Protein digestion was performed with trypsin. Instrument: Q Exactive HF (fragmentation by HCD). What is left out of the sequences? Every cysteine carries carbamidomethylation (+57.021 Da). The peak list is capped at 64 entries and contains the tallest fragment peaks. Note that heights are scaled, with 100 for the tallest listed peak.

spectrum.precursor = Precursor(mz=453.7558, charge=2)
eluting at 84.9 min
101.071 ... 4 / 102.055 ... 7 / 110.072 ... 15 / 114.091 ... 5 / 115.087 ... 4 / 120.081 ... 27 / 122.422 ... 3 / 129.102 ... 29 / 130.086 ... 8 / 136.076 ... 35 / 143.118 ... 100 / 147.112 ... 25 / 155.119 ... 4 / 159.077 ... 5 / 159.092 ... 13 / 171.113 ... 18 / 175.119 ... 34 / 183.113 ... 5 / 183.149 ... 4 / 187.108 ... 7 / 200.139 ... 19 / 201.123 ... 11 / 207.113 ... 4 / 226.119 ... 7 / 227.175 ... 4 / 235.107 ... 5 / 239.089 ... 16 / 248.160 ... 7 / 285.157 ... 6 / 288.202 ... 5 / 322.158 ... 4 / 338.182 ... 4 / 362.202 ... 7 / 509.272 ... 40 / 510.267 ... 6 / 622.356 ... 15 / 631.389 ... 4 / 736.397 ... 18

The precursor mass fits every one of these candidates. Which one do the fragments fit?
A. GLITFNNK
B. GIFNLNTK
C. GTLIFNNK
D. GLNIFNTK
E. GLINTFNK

The answer is D. Ion types: b and y; matched: 3 for A, 5 for B, 2 for C, 8 for D and 4 for E.

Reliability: 99%
What each peak is: 120.081 imm F | 129.102 y1-H2O | 130.086 y1-NH3 | 143.118 a2 | 147.112 y1 | 171.113 b2 | 248.160 y2 | 285.157 b3 | 362.202 y3 | 509.272 y4 | 622.356 y5 | 736.397 y6